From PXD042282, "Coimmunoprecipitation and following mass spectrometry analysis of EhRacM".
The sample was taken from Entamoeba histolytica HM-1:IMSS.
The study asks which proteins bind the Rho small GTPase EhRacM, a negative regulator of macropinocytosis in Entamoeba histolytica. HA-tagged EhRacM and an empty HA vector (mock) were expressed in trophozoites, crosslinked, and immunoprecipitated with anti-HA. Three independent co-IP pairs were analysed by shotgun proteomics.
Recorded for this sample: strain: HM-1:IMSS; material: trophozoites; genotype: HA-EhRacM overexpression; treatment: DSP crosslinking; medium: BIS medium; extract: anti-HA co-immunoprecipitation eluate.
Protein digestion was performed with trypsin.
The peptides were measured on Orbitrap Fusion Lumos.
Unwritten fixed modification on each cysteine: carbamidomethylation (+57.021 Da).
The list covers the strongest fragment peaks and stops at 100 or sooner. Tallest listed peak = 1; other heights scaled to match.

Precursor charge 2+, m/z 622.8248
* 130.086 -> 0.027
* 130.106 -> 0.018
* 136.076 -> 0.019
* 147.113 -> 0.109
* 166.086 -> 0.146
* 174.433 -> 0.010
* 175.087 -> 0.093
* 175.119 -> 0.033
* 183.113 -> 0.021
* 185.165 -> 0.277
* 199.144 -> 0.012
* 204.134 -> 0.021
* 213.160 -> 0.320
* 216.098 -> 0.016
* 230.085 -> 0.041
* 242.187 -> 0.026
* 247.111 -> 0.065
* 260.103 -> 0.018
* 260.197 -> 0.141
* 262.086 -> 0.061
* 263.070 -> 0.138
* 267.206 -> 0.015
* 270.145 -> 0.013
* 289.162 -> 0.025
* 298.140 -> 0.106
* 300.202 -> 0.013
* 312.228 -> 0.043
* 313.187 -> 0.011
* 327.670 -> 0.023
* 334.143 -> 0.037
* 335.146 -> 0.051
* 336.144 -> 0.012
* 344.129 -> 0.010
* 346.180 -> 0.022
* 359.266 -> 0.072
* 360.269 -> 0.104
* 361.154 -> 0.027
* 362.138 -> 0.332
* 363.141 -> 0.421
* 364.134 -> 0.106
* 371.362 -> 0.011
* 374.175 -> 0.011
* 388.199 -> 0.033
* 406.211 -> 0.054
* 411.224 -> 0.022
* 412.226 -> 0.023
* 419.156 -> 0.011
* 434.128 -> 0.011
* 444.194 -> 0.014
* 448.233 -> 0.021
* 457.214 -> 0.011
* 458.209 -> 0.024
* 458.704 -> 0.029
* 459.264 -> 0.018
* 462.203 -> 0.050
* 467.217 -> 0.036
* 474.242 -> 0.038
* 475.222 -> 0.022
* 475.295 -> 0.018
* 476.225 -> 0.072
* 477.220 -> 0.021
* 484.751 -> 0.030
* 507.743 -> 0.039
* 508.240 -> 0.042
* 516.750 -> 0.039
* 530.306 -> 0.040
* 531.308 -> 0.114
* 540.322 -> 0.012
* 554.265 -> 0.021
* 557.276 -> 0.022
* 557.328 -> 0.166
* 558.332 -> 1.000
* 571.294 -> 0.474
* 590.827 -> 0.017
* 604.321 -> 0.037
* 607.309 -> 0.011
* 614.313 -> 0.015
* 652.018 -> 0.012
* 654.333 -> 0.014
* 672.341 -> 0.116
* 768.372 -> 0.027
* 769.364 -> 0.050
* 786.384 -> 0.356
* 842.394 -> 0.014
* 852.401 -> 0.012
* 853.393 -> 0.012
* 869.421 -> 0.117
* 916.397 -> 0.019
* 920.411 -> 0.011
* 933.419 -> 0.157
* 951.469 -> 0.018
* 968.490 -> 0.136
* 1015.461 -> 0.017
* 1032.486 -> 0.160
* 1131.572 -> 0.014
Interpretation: IVVM[+15.9949]NTPGQNR
Assignment confidence: 99%
Modified residues: oxidation on M4 | Formula: C51H89N17O17S | Theoretical neutral mass: 1243.6343 Da | Error: +0.6 ppm
Labelled peaks: 175.119 [y1] | 289.162 [y2] | 474.242 [y4] | 571.294 [y5] | 672.341 [y6] | 786.384 [y7] | 933.419 [y8] | 467.217 [y8++] | 1032.486 [y9] | 516.750 [y9++] | 1131.572 [y10] | 213.160 [b2] | 312.228 [b3] | 459.264 [b4] | 457.214 [y4-NH3] | 554.265 [y5-NH3] | 654.333 [y6-H2O] | 327.670 [y6-H2O++] | 768.372 [y7-H2O] | 769.364 [y7-NH3] | 869.421 [y8-CH4SO] | 916.397 [y8-NH3] | 458.209 [y8-H2O++] | 458.704 [y8-NH3++] | 968.490 [y9-CH4SO] | 1015.461 [y9-NH3] | 484.751 [y9-CH4SO++] | 507.743 [y9-H2O++] | 508.240 [y9-NH3++] | 557.276 [y10-H2O++] | 185.165 [a2] | 590.827 [p-CH4SO++] | 614.313 [p-NH3++] | 346.180 [internal VVM[+15.9949]] | 361.154 [internal VM[+15.9949]N] | 462.203 [internal VM[+15.9949]NT]